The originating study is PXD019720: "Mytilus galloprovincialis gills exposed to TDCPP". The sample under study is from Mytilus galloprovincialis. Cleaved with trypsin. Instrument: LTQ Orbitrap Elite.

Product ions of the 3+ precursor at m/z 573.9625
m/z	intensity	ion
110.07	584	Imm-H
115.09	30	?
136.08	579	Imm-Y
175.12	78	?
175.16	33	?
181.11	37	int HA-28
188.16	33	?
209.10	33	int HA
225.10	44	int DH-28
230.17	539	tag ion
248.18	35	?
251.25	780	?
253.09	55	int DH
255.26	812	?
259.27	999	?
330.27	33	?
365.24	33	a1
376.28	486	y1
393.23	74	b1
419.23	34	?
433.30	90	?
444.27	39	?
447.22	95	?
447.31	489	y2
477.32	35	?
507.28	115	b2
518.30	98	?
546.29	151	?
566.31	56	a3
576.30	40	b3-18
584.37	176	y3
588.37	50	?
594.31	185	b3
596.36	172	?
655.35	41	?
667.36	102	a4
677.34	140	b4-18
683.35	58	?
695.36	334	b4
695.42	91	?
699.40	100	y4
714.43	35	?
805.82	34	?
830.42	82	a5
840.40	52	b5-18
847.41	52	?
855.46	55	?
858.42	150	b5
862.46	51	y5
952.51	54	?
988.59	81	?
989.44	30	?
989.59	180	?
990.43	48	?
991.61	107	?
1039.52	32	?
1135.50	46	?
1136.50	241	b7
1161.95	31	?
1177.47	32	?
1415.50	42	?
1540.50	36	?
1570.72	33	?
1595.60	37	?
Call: [TMT6plex]-YNSTYYDHAK[TMT6plex]
Estimated probability: 0.99
Runners-up: none
Monoisotopic mass: 1718.8670 Da | Error: -0.8 ppm | Matched intensity: 50% | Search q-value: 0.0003 | Protein match: Uncharacterized protein (MGAL_10B047309, A0A8B6F7G1) | Protein positions: 204-213 | Taxon: Mytilus galloprovincialis | Precursor neutral mass: 1718.866 Da
Likely also present: [TMT6plex]-GC[Carbamidomethyl]VHSPC[Carbamidomethyl]VYGK[TMT6plex], 3+, precursor 574.63. Ions: y2 433.30, b2 447.22, b3 546.29, y3 596.36, b4 683.35, y4 695.42, y5 855.46, y6 952.51